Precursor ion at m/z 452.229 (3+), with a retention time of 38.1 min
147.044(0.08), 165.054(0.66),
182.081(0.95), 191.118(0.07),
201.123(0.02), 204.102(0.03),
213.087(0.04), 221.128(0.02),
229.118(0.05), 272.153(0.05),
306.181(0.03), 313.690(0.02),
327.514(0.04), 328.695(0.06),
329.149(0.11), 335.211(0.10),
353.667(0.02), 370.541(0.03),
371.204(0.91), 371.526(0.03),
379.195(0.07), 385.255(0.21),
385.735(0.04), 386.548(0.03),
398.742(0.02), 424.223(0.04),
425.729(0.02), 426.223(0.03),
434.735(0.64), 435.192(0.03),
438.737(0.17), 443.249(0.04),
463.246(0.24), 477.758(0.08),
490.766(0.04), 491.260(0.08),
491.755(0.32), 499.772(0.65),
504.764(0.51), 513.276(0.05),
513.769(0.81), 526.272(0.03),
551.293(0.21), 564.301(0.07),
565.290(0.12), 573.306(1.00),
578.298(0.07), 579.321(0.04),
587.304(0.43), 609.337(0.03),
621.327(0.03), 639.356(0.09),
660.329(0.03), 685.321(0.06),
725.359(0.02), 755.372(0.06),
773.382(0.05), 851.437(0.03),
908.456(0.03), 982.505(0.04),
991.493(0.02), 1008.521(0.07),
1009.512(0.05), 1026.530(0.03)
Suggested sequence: RTRELPDGTFY 0.99
Bonds covered: 6 of 10 | Order not shown by the fragments: R1-E4, P6-D7
Identified fragments: 182.081 [y1], 213.087 [int(PD)], 272.153 [b4^2], 328.695 [b5^2], 329.149 [y2], 425.729 [b7-H2O^2], 426.223 [b7-NH3^2], 434.735 [b7^2], 463.246 [b8^2], 504.764 [b9-H2O^2], 513.769 [b9^2], 526.272 [b4-NH3], 578.298 [b10-H2O^2], 587.304 [b10^2], 639.356 [b5-NH3], 851.437 [b7-NH3], 908.456 [b8-NH3], 1008.521 [b9-H2O], 1009.512 [b9-NH3], 1026.530 [b9]

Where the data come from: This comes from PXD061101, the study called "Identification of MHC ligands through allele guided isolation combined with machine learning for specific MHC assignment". The material is from Homo sapiens. The study tests how the acetonitrile concentration used to elute MHC class I ligands from C18 cartridges changes which ligands are recovered, including modified peptides and allele-specific ligands. Immunoprecipitated MHC eluates from one cell line lysate were split and eluted with 5%, 20%, 35%, 50% acetonitrile or a sequential mix. The data also support a new MHC class I ligand prediction algorithm. Conditions of this sample: strain: LP-1; material: cell line MHC class I immunopeptides; extract: 20% acetonitrile C18 elution. No protease digestion was performed before the peptides were measured. Acquisition: HCD on Q Exactive.